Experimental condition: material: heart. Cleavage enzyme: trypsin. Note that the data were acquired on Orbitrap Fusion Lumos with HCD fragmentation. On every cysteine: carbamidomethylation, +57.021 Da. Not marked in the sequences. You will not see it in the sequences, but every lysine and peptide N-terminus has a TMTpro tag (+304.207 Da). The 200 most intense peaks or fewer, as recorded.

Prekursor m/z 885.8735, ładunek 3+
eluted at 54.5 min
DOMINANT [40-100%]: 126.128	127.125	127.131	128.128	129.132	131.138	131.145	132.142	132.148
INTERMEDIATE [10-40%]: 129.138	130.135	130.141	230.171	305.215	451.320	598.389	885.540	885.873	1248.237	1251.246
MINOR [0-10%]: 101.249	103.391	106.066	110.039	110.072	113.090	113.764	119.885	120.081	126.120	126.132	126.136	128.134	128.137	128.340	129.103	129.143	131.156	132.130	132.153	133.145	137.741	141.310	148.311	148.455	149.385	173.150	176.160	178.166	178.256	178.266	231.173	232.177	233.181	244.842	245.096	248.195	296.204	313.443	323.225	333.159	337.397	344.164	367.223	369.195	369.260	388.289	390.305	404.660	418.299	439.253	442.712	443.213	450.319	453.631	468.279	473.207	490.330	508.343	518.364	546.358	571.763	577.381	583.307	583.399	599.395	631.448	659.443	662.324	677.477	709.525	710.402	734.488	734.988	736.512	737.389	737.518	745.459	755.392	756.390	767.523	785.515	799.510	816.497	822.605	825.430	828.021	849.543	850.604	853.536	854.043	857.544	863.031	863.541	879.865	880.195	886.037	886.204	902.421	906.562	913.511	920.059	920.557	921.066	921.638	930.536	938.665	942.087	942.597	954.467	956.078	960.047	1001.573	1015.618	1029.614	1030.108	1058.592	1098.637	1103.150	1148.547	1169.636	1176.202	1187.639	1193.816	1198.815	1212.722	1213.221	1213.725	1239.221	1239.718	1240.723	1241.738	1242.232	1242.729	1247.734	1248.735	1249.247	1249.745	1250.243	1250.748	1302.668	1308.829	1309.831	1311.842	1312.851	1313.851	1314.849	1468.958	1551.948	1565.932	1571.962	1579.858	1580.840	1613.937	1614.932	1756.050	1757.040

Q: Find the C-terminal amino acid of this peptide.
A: Lysine (K)

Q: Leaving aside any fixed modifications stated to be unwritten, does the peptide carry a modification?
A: The answer is no.

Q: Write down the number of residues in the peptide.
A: Peptide length = 13 residues.

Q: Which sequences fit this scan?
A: KIAKDEGANAFFK (high, 99%)

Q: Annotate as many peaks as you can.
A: 120.081 -> Imm-F, 126.120 -> tag reporter, 126.128 -> tag reporter, 126.132 -> tag reporter, 126.136 -> tag reporter, 127.125 -> tag reporter, 127.131 -> tag reporter, 128.128 -> tag reporter, 128.134 -> tag reporter, 128.137 -> tag reporter, 129.132 -> tag reporter, 129.138 -> tag reporter, 129.143 -> tag reporter, 130.135 -> tag reporter, 130.141 -> tag reporter, 131.138 -> tag reporter, 131.145 -> tag reporter, 132.142 -> tag reporter, 132.148 -> tag reporter, 132.153 -> tag reporter, 133.145 -> tag reporter, 305.215 -> cleaved tag, 369.260 -> b1²⁺, 451.320 -> y1, 598.389 -> y2, 599.395 -> y2+i, 677.477 -> b4²⁺, 709.525 -> a1, 734.988 -> b5²⁺, 737.518 -> b1, 745.459 -> y3, 799.510 -> b6²⁺, 816.497 -> y4, 822.605 -> a2, 828.021 -> b7²⁺, 850.604 -> b2, 863.541 -> b8²⁺, 879.865 -> parent-H2O³⁺, 880.195 -> parent-H2O³⁺+i, 885.873 -> parent³⁺, 886.204 -> parent³⁺+i, 913.511 -> y5-NH3, 920.557 -> b9²⁺, 921.066 -> b9²⁺+i, 921.638 -> b3, 930.536 -> y5, 956.078 -> b10²⁺, 960.047 -> y12²⁺, 1001.573 -> y6, 1029.614 -> b11²⁺, 1030.108 -> b11²⁺+i, 1058.592 -> y7, 1103.150 -> b12²⁺, 1169.636 -> y8-H2O, 1187.639 -> y8, 1302.668 -> y9, 1468.958 -> b5

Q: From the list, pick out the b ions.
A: b1, b2, b3, b4, b5, b6, b7, b8, b9, b10, b11 and b12.

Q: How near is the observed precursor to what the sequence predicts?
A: The theoretical m/z is 885.8707, which gives an error of +3.2 ppm.

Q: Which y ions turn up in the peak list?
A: y1, y2, y3, y4, y5, y6, y7, y8, y9 and y12.

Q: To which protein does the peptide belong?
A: ADP/ATP translocase 1 (Slc25a4, P48962), residues 260 to 272.